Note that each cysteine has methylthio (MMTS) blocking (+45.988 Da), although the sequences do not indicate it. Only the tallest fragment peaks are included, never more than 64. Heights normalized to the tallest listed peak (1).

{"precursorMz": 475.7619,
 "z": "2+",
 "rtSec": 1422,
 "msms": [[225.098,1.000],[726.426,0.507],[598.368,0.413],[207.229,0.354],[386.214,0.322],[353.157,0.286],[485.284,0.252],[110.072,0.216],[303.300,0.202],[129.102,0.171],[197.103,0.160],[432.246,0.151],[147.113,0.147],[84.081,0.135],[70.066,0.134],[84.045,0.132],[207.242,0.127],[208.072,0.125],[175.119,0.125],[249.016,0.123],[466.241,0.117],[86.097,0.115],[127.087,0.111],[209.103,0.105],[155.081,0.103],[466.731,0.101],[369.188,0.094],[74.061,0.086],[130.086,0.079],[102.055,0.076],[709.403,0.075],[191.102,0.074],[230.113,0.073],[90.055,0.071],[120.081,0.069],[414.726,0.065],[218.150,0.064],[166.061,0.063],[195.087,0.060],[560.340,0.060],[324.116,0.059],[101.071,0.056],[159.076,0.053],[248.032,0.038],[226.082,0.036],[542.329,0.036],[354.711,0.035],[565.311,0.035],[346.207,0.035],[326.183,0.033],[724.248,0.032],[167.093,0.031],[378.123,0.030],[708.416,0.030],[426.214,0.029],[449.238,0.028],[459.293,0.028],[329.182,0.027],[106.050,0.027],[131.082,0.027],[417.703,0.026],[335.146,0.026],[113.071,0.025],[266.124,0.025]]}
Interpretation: SHQIVPGGR
Probability: 99%
Modified residues: none; Share of listed intensity explained: 59%; Cleavages seen: 6 of 8; From protein: Eomesodermin homolog (Eomes, O54839); Residues: 482-490; Protein's organism: Mus musculus; Neutral mass: 949.509 Da
Fragment annotation:
mz,ion
175.12,y1 +R
386.21,y4 +PGG
485.28,y5 +V
598.37,y6 +I
726.43,y7 +Q
432.25,y8 2+ +H
225.10,b2 +SH
353.16,b3 +Q
466.24,b4 +I
565.31,b5 +V
369.19,y4-NH3
709.40,y7-NH3
335.15,b3-H2O
197.10,a2
127.09,PG-CO internal
155.08,PG internal
266.12,HQ internal
70.07,Imm-P
84.05,Imm-Q-NH3
86.10,Imm-L/I
101.07,Imm-Q
110.07,Imm-H

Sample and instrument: Species: Mus musculus. The study asks how Fgf/Erk signalling inhibition in mouse trophoblast stem cells turns the repressor Erf into a partner of the NCoR1/2 co-repressor complex to drive differentiation. Flag-tagged Erf or Tbl1x was pulled down from nuclear extracts of PD0325901-treated cells and interactors were identified by mass spectrometry. These two runs are Tbl1x-3xFlag pull-downs after PD treatment. The sample: strain: TSGFP trophoblast stem cell line; material: trophoblast stem cells; genotype: Tbl1x-3xFlag overexpression; treatment: PD0325901; dose: 3 µM; extract: anti-FLAG co-immunoprecipitation of nuclear extract, on-bead digest; method: Q Exactive HF. Enzymatic digestion was performed using trypsin. Fragmentation was carried out by HCD.